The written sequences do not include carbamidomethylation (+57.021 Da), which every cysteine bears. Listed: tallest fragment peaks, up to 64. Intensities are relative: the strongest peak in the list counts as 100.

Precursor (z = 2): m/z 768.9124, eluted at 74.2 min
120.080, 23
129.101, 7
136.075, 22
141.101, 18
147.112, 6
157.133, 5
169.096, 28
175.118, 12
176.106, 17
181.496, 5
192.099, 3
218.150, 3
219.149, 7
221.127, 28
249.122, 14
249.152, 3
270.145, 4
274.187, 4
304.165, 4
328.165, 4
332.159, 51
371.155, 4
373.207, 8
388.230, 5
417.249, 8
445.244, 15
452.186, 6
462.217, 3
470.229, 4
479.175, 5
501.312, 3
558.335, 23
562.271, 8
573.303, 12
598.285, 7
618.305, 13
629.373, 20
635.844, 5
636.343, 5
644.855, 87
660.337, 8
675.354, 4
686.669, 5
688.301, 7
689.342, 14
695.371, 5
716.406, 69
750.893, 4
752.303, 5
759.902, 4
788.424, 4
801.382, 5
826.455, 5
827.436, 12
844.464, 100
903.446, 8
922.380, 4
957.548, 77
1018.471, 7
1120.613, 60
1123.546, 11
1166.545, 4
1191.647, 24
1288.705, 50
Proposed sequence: FTPAYLQSAGLNVR
P(correct): 99%
Mods: none
Theoretical neutral mass: 1535.8096 Da
Precursor mass error: +0.4 ppm
Bond coverage: 13 of 13
From protein: Chloroplast phosphoenolpyruvate/phosphate translocator (KIW84_053379, A4UTS3)
Neutral mass: 1535.810 Da
Peak identities: 844.46: y8+, 644.86: y12++, 957.55: y9+, 716.41: y7+, 1120.61: y10+, 332.16: PAY internal, 1288.71: y12+, 221.13: a2+, 169.10: PA internal, 1191.65: y11+, 120.08: immonium F, 558.34: y5+, 136.08: immonium Y, 629.37: y6+, 141.10: PA-CO internal, 445.24: PAYL internal, 249.12: b2+, 827.44: y8-NH3+, 573.30: PAYLQ internal, 175.12: y1+, 562.27: b5-H2O+, 660.34: PAYLQS internal, 826.46: y8-H2O+, 695.37: y13++, 636.34: y12-NH3++, 388.23: y3+, 635.84: y12-H2O++, 759.90: parent-H2O++, 675.35: b6-H2O+, 270.15: TPA internal, 274.19: y2+, 328.17: b3-H2O+, 501.31: y4+

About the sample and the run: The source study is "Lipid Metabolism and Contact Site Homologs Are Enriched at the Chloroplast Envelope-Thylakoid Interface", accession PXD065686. The biological source of the sample is Lathyrus oleraceus. Recorded for this sample: material: chloroplast membrane fraction; extract: sucrose gradient membrane fraction, in-gel tryptic digest. Digestion was done with trypsin. Run on Orbitrap Eclipse.